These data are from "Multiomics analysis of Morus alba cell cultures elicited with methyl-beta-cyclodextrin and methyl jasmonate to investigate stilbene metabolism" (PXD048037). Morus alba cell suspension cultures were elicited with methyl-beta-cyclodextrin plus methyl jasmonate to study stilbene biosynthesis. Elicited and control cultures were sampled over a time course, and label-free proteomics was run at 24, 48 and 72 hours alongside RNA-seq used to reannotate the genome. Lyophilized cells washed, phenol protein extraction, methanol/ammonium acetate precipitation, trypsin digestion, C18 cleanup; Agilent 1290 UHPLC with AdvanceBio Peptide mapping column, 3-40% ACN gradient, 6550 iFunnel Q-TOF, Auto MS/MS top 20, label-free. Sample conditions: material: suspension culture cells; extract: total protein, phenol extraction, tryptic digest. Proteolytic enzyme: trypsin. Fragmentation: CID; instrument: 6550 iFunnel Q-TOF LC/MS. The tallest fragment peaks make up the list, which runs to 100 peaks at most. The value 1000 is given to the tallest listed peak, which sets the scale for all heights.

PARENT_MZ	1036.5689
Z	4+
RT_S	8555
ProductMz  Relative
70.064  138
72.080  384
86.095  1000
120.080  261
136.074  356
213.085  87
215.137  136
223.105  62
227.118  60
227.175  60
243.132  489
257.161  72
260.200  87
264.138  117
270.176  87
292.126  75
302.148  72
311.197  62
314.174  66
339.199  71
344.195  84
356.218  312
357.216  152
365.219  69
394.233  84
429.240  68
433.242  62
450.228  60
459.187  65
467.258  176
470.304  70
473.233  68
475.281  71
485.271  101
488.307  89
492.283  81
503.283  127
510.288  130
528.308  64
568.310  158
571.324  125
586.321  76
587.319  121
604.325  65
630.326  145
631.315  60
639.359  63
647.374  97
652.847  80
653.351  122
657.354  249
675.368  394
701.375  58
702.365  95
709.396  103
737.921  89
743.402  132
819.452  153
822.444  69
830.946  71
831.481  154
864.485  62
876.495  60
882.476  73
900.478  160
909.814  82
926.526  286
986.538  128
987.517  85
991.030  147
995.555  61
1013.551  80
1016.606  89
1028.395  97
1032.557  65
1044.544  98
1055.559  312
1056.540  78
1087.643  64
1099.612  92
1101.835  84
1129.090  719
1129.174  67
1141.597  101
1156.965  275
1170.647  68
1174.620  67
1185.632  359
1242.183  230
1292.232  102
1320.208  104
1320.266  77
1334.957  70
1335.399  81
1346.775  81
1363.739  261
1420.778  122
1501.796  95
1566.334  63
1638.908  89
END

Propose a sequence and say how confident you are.
ELLFTAPGALQYLSGVILFEETLYQSTAAGKPFVEVLK
Probability correct: 99%

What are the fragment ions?
260.200 = y2 +LK | 488.307 = y4 +EV | 1016.606 = y9 | 1087.643 = y10 +A | 1346.775 = y13 +STA | 737.921 = y14++ +Q | 492.283 = y14+++ | 819.452 = y15++ +Y | 926.526 = y17++ +TL | 991.030 = y18++ +E | 1055.559 = y19++ +E | 1129.090 = y20++ +F | 1185.632 = y21++ +L | 1242.183 = y22++ +I | 1320.208 = y24++ +GV | 1363.739 = y25++ +S | 1501.796 = y27++ +YL | 1156.965 = y32+++ | 243.132 = b2 +EL | 356.218 = b3 +L | 503.283 = b4 +F | 604.325 = b5 +T | 675.368 = b6 +A | 900.478 = b9 +PGA | 1013.551 = b10 +L | 470.304 = y4-H2O | 571.324 = y11-NH3++ | 485.271 = b4-H2O | 586.321 = b5-H2O | 657.354 = b6-H2O | 882.476 = b9-H2O | 995.555 = b10-H2O | 215.137 = a2 | 647.374 = a6 | 227.175 = internal-LL | 257.161 = internal-AGK | 292.126 = internal-QY | 344.195 = internal-PFV | 433.242 = internal-LFTA | 467.258 = internal-PGALQ | 630.326 = internal-PGALQY | 70.064 = P immonium | 72.080 = V immonium | 86.095 = L/I immonium | 120.080 = F immonium | 136.074 = Y immonium